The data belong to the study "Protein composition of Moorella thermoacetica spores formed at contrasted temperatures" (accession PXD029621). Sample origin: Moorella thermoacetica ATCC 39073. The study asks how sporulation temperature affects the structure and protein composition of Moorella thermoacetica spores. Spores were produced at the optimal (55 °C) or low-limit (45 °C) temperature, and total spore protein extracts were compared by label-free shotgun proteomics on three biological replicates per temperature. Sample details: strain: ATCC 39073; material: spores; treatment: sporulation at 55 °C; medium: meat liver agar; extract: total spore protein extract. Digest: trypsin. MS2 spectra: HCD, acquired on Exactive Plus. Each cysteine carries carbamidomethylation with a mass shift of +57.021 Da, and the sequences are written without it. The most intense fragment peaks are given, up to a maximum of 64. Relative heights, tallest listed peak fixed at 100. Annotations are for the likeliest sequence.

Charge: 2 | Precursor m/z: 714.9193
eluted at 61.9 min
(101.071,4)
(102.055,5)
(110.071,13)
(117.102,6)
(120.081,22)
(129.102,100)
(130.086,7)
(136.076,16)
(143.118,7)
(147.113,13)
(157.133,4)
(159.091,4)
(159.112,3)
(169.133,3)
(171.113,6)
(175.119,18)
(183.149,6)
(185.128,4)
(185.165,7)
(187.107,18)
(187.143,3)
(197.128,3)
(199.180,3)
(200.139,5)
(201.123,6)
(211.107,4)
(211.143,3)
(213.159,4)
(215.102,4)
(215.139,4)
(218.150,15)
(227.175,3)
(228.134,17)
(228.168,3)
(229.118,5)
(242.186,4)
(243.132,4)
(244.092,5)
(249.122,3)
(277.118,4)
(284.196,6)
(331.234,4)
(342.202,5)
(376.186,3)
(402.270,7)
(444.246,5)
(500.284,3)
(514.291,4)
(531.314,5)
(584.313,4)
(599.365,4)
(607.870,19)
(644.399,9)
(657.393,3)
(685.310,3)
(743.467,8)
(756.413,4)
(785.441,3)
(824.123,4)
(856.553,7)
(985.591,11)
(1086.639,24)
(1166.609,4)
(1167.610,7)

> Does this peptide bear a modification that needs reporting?
No modification to report.

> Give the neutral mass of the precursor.
Evaluating 2 × (m/z − 1.00728) gives 1427.824 Da.

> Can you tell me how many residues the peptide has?
13 residues long.

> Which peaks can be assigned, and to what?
{"102.055": "immonium E", "129.102": "y(1)-H2O", "130.086": "y(1)-NH3", "147.113": "y(1)", "187.107": "a(2)", "200.139": "y(2)-H2O", "201.123": "y(2)-NH3", "215.102": "b(2)", "218.150": "y(2)", "331.234": "y(3)", "342.202": "internal ELV", "402.270": "y(4)", "444.246": "b(4)", "514.291": "b(9)²⁺", "531.314": "y(5)", "607.870": "y(11)²⁺", "644.399": "y(6)", "743.467": "y(7)", "785.441": "b(7)", "856.553": "y(8)", "985.591": "y(9)", "1086.639": "y(10)"}

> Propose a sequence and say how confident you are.
DVKTELVLEAIAK, 99%

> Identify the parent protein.
Trigger factor (tig, Q2RL32), residues 355 to 367.

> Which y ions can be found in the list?
y1, y2, y3, y4, y5, y6, y7, y8, y9, y10 and y11.